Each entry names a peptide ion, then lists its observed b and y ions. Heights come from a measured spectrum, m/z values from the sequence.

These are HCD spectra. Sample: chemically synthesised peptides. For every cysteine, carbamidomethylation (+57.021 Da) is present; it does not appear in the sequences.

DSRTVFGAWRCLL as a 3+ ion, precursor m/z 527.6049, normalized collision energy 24
132.102 31 y1
245.186 7 y2
280.145 5 b5++
353.680 7 b6++
374.202 11 y5++
382.190 3 b7++
405.217 3 y3
409.721 11 y6++
417.709 16 b8++
438.231 9 y7++
510.749 3 b9++
511.766 15 y8++
559.283 37 b5
561.318 18 y4
588.799 14 b10++
668.814 57 b11++
706.352 15 b6
725.356 100 b12++
747.397 40 y5
763.373 22 b7
818.434 7 y6
834.410 17 b8
875.456 22 y7
1022.524 4 y8

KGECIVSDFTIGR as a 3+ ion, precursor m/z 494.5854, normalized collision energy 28
173.116 2 y3++
175.119 4 y1
223.640 6 y4++
232.140 25 y2
294.644 8 b5++
297.174 12 y5++
315.166 2 b3
344.178 13 b6++
345.224 49 y3
387.694 11 b7++
398.203 3 y7++
445.208 2 b8++
446.272 80 y4
447.738 1 y8++
475.197 28 b4
569.266 5 b10++
588.281 100 b5
593.341 43 y5
687.349 34 b6
708.367 24 y6
774.381 8 b7
795.400 77 y7
889.408 35 b8
894.468 6 y8
1036.477 7 b9
1137.525 2 b10

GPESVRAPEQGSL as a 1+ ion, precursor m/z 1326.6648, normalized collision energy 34
155.081 7 b2
219.134 2 y2
284.124 11 b3
371.156 9 b4
404.214 13 y4
470.225 7 b5
626.326 100 b6
630.309 72 y6
697.363 43 b7
701.346 28 y7
794.416 2 b8
857.448 13 y8
923.458 76 b9
956.516 17 y9
1043.548 72 y10
1051.517 11 b10
1108.538 11 b11
1172.591 11 y11
1195.570 20 b12
1269.643 7 y12

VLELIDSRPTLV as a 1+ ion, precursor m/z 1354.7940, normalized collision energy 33
213.160 6 b2
231.170 2 y2
342.202 15 b3
429.271 8 y4
455.286 12 b4
568.370 5 b5
585.372 4 y5
672.404 100 y6
683.397 3 b6
770.429 3 b7
787.431 4 y7
926.531 21 b8
1013.599 12 y9
1124.631 2 b10
1142.642 3 y10
1237.715 4 b11
1255.726 25 y11

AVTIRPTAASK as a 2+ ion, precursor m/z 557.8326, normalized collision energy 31
147.113 100 y1
171.113 41 b2
234.145 67 y2
272.160 11 b3
305.182 14 y3
422.256 6 y8++
472.780 36 y9++
522.314 19 y10++
541.346 21 b5
574.320 19 y6
730.421 11 y7
810.483 23 b8
843.505 16 y8
881.520 62 b9
944.552 56 y9
968.552 51 b10

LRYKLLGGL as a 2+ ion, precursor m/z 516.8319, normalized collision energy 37
132.102 89 y1
189.123 68 y2
246.145 36 y3
270.192 28 b2
281.179 6 b4++
337.721 40 b5++
359.229 12 y4
394.263 23 b6++
422.774 7 b7++
433.256 10 b3
451.285 14 b8++
460.290 43 y8++
472.313 2 y5
561.351 100 b4
600.408 2 y6
674.435 97 b5
763.471 5 y7
787.519 48 b6
844.540 22 b7
901.562 17 b8
919.572 14 y8

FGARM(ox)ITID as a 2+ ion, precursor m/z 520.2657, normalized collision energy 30
134.045 19 y1
205.097 11 b2
247.129 54 y2
276.134 3 b3
290.139 7 b5++
346.681 13 b6++
348.177 4 y3
397.205 77 b7++
432.235 4 b4
453.747 10 b8++
579.271 12 b5
692.355 36 b6
764.397 2 y6
793.403 100 b7
835.434 3 y7
892.456 8 y8
906.487 10 b8

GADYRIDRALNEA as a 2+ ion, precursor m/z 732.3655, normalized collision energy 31
244.093 4 b3
333.140 1 y3
474.238 3 b8++
563.257 2 b5
566.299 2 b10++
610.823 100 y10++
623.320 3 b11++
668.336 2 y11++
673.363 9 y6
676.341 1 b6
687.842 8 b12++
788.390 2 y7
791.368 6 b7
901.474 3 y8

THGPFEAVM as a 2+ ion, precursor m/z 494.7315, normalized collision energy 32
150.058 80 y1
239.114 11 b2
249.127 20 y2
335.153 6 b6++
370.672 7 b7++
540.257 14 b5
669.299 39 b6
740.336 100 b7
839.405 19 b8